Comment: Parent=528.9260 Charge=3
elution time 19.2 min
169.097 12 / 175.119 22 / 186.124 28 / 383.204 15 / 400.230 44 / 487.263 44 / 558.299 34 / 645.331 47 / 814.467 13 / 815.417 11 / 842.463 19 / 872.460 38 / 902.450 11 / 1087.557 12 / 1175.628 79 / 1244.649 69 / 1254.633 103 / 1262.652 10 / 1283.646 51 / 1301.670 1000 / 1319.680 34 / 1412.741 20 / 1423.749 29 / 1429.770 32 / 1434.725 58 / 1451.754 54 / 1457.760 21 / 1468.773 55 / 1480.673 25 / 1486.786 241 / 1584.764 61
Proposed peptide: GKGS[+79.9663]FRGGLSASPQR
Confidence: very strong
PTMs: phosphorylation on S4
Calculated mass: 1583.7570 Da
Precursor error: -0.5 ppm
Explained intensity: 68%
Backbone bonds with an ion: 8 of 14
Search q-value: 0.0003
Source protein: Myelin basic protein (LOC113116491, A0A6P6R4S4)
Residues: 38-52
Residues whose order the peaks leave open: G1-K2, G3-S4, F5-R6, G7-L9, P13-Q14
Fragment matches: 175.119: y1; 400.230: y3; 487.263: y4; 558.299: y5; 645.331: y6; 872.460: y9; 1175.628: y11; 186.124: b2; 383.204: y3-NH3; 1244.649: y12-H3PO4; 1301.670: y13-H3PO4; 1429.770: y14-H3PO4; 169.097: b2-NH3; 842.463: b9-H3PO4; 1087.557: b12-H3PO4; 1584.764: parent

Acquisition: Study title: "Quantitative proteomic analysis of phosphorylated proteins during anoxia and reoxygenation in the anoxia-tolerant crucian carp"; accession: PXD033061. The sample was sourced from Carassius carassius. Conditions of this sample: material: brain; extract: phosphopeptides (TiO2 enrichment). Digest: trypsin. MS/MS acquired on Q Exactive.